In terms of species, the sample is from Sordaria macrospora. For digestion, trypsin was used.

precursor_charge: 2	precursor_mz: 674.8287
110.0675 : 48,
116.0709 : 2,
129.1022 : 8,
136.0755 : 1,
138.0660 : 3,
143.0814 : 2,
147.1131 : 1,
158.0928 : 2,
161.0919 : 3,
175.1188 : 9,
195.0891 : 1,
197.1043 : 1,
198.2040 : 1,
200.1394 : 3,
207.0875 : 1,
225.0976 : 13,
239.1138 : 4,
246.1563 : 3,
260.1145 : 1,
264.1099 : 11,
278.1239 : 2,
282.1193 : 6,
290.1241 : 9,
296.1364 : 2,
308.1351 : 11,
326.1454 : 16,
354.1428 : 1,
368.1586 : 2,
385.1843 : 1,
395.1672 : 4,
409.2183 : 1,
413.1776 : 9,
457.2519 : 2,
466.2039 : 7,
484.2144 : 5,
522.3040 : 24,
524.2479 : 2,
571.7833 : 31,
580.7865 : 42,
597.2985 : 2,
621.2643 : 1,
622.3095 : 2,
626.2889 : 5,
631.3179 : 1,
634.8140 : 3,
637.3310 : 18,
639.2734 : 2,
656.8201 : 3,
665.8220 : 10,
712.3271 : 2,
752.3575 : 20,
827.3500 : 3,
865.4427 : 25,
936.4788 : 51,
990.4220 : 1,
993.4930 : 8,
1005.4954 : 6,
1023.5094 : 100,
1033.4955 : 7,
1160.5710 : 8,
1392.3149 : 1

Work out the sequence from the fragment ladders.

The neutral mass calculated from the precursor m/z 674.8287 and charge 2+ is 1347.643 Da.

The y-ion series, read from the C-terminus, with a start of 19.018 (water plus a proton):
y1 175.1188: +156.1010 = R
y2 246.1563: +71.0375 = A
y4 522.3040: +276.1477 = tentatively L/I + Y, order unknown
y5 637.3310: +115.0270 = D
y6 752.3575: +115.0265 = D
y7 865.4427: +113.0852 = L/I
y8 936.4788: +71.0361 = A
y9 1023.5094: +87.0306 = S
y10 1160.5710: +137.0616 = H
Last y ion to whole peptide (MH+): 188.08 = tentatively G + M, or S + T, order unknown

The b ladder begins at 1.007 (a proton) and is read from the N-terminus:
b? 326.1454: +325.1381 = unidentified residues
b? 413.1776: +87.0322 = S
b? 484.2144: +71.0368 = A
b? 597.2985: +113.0841 = L/I
b? 712.3271: +115.0286 = D
b? 827.3500: +115.0229 = D
b? 990.4220: +163.0720 = Y
Last b ion to whole peptide (MH+, less water): 340.22 = unidentified residues

b 990.4220 plus y 246.1563 differs from the neutral mass plus two protons by 113.08 = L/I

Result: [188.08 Da]HSALDDYLAR, incomplete where a mass is shown. Mass does not tell L from I, so L stands for either.

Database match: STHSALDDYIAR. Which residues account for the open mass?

188.08 = ST (calculated 188.080)
Total: 1347.642 Da calculated, 1347.643 Da from the precursor.

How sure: 99%
Labelled peaks:
imm. Y	136.0755
y1-NH3	158.0928
a2	161.0919
y1	175.1188
int. HS-CO	197.1043
int. HS-H2O	207.0875
int. HS	225.0976
int. TH	239.1138
y2	246.1563
int. HSA-H2O	278.1239
int. HSA	296.1364
b3-H2O	308.1351
b3	326.1454
a4	385.1843
b4-H2O	395.1672
int. HSAL	409.2183
b4	413.1776
b5-H2O	466.2039
b5	484.2144
y4	522.3040
y10-H2O(2+)	571.7833
y10(2+)	580.7865
b6	597.2985
y11-H2O(2+)	622.3095
y11(2+)	631.3179
y5	637.3310
precursor-H2O(2+)	665.8220
b7	712.3271
y6	752.3575
b8	827.3500
y7	865.4427
y8	936.4788
b9	990.4220
y9-H2O	1005.4954
y9	1023.5094
y10	1160.5710